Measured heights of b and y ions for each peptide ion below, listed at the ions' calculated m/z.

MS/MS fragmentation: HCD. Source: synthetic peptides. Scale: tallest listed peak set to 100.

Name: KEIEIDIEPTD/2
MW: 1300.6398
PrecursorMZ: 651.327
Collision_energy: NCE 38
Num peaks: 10
134.045 7 y1
235.092 54 y2
258.145 19 b2
332.145 100 y3
371.229 18 b3
500.271 19 b4
613.356 19 b5
728.383 44 b6
841.467 16 b7
970.509 14 b8

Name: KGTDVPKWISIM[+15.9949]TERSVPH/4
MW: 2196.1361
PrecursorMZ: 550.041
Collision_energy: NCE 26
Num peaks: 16
156.077 62 y1
253.130 75 y2
402.198 25 b4
456.751 25 b8 2+
491.250 12 y12 3+
501.267 50 b5
513.293 12 b9 2+
543.274 25 y9 2+
566.299 25 y14 3+
586.790 100 y10 2+
599.322 38 y15 3+
643.332 88 y11 2+
649.012 25 b17 3+
690.354 75 y18 3+
726.414 50 b7
736.372 50 y12 2+

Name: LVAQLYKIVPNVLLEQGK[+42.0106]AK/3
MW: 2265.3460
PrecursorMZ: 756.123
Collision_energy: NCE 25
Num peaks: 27
147.113 18 y1
213.160 38 b2
218.150 5 y2
284.197 19 b3
408.235 16 y7 2+
412.255 9 b4
445.277 23 y4
464.777 8 y8 2+
465.295 4 b8 2+
514.829 7 b9 2+
573.336 22 y5
619.859 77 y11 2+
620.377 51 b11 2+
669.911 64 b12 2+
688.403 9 b6
702.378 86 y6
726.453 27 b13 2+
815.462 100 y7
871.514 28 y15 2+
928.056 23 y16 2+
928.546 77 y8
929.582 41 b8
992.086 10 y17 2+
1027.615 80 y9
1028.650 94 b9
1238.710 50 y11
1338.814 20 b12

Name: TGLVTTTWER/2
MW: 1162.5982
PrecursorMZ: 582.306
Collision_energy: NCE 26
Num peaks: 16
159.076 9 b2
175.119 4 y1
272.160 60 b3
304.162 2 y2
371.229 13 b4
397.196 1 y6 2+
446.730 2 y7 2+
472.277 3 b5
490.241 6 y3
503.272 2 y8 2+
591.289 11 y4
692.336 24 y5
793.384 100 y6
892.452 53 y7
1005.536 5 y8
1062.558 3 y9

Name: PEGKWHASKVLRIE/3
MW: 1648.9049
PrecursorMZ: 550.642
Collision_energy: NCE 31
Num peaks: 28
148.060 31 y1
227.103 32 b2
261.145 7 y2
284.124 3 b3
368.182 8 b6 2+
379.250 4 y6 2+
403.701 19 b7 2+
412.219 5 b4
417.246 3 y3
422.766 4 y7 2+
447.217 5 b8 2+
458.285 11 y8 2+
511.264 13 b9 2+
526.814 12 y9 2+
530.330 13 y4
560.799 4 b10 2+
619.854 18 y10 2+
629.398 26 y5
683.901 4 y11 2+
695.391 3 b12 2+
712.412 100 y12 2+
735.357 6 b6
757.493 13 y6
776.933 70 y13 2+
806.394 4 b7
844.525 26 y7
915.562 13 y8
1052.621 5 y9

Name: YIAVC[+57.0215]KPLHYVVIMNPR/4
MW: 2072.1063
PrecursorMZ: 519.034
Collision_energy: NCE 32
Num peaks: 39
136.589 2 y2 2+
175.119 12 y1
259.131 3 y4 2+
272.172 32 y2
277.155 40 b2
315.673 3 y5 2+
348.192 26 b3
368.197 4 b6 2+
386.215 46 y3
415.886 3 b10 3+
447.260 6 b4
448.909 2 b11 3+
517.255 100 y4
541.794 22 b9 2+
542.958 5 y13 3+
564.803 12 y9 2+
575.981 6 y14 3+
599.660 23 y15 3+
607.291 2 b5
621.345 3 y10 2+
623.326 24 b10 2+
630.339 71 y5
637.355 9 y16 3+
669.871 17 y11 2+
672.860 27 b11 2+
722.394 18 b12 2+
729.408 74 y6
733.919 11 y12 2+
778.937 3 b13 2+
813.934 27 y13 2+
828.476 32 y7
863.468 4 y14 2+
898.987 3 y15 2+
945.523 1 b8
991.539 18 y8
1082.582 3 b9
1128.598 3 y9
1241.682 1 y10
1338.735 4 y11

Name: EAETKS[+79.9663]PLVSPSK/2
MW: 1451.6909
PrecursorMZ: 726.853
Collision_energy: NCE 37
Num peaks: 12
147.113 28 y1
201.087 17 b2
234.145 34 y2
330.130 8 b3
331.198 97 y3
418.230 100 y4
431.177 6 b4
517.298 20 y5
559.272 5 b5
610.284 15 b11 2+
727.435 63 y7
894.433 7 y8

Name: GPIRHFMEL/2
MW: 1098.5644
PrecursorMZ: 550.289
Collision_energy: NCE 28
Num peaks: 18
132.102 6 y1
155.081 4 b2
261.145 7 y2
268.166 1 b3
354.701 28 b6 2+
392.185 4 y3
420.221 43 b7 2+
424.267 6 b4
484.742 100 b8 2+
521.779 5 y8 2+
539.253 2 y4
561.326 15 b5
676.312 3 y5
708.394 25 b6
832.413 7 y6
839.435 28 b7
945.497 4 y7
968.477 8 b8

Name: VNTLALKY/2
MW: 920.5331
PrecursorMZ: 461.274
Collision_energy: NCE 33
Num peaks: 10
182.081 66 y1
214.119 62 b2
310.176 100 y2
315.166 20 b3
423.260 27 y3
494.297 49 y4
499.287 3 b5
607.381 23 y5
708.429 34 y6
822.472 30 y7

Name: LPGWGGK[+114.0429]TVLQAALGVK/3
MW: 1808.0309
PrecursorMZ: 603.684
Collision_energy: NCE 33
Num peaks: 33
147.113 11 y1
211.144 11 b2
246.181 4 y2
268.166 5 b3
303.203 20 y3
343.713 2 y7 2+
400.255 8 y8 2+
405.716 3 b7 2+
416.287 14 y4
454.245 8 b4
456.240 5 b8 2+
487.324 23 y5
505.775 8 b9 2+
511.266 3 b5
558.361 57 y6
562.317 3 b10 2+
568.288 3 b6
621.382 5 y11 2+
649.893 3 y12 2+
678.404 7 y13 2+
686.420 76 y7
771.444 7 y14 2+
782.436 6 b15 2+
799.504 100 y8
799.954 11 y15 2+
810.426 12 b7
848.481 23 y16 2+
898.572 18 y9
911.473 9 b8
999.620 20 y10
1010.542 13 b9
1123.626 3 b10
1355.801 2 y13

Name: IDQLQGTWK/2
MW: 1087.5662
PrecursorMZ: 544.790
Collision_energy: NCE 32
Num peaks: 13
147.113 70 y1
229.118 58 b2
310.164 2 y5 2+
333.192 45 y2
357.177 68 b3
430.735 3 y7 2+
434.240 15 y3
470.261 8 b4
491.261 73 y4
619.320 55 y5
732.404 59 y6
860.462 41 y7
975.489 100 y8